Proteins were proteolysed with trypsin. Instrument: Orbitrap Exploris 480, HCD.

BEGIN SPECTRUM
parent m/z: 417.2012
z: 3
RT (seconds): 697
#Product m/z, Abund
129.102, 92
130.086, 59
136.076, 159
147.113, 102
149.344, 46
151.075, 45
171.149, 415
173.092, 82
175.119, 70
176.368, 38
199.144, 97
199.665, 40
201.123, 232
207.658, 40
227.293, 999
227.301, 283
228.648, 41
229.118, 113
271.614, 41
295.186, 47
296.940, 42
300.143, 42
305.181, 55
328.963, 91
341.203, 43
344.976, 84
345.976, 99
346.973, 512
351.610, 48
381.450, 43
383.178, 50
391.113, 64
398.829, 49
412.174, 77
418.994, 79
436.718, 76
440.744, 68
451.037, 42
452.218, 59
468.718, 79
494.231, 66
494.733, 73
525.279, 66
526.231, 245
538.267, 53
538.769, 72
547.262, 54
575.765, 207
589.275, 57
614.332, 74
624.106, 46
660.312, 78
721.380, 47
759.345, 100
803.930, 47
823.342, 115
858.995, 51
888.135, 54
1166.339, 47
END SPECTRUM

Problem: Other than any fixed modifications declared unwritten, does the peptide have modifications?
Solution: Yes, namely dioxidation on M5 and oxidation on M8.

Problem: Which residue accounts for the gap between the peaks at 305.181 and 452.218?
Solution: Between the peaks lies a gap of 147.037, matching methionine (M) with oxidation, for which the residue mass is 147.035.

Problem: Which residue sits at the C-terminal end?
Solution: The residue is lysine (K).

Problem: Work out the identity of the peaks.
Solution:
y1-H2O: 129.102
y1-NH3: 130.086
y1: 147.113
a2: 171.149
b2: 199.144
y3: 305.181
y7 2+: 412.174
y8-CH4SO 2+: 436.718
y4: 452.218
y8 2+: 468.718
y9-CH4SO 2+: 494.231
y9-CH4SO 2+ M+1: 494.733
y5-CH4SO: 525.279
y9 2+: 526.231
y10 2+: 575.765
y5: 589.275
y6: 660.312
y7-CH4SO: 759.345
y7: 823.342

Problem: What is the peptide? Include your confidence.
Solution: VVDLM(diox)AHM(ox)ASK
Reliability: probable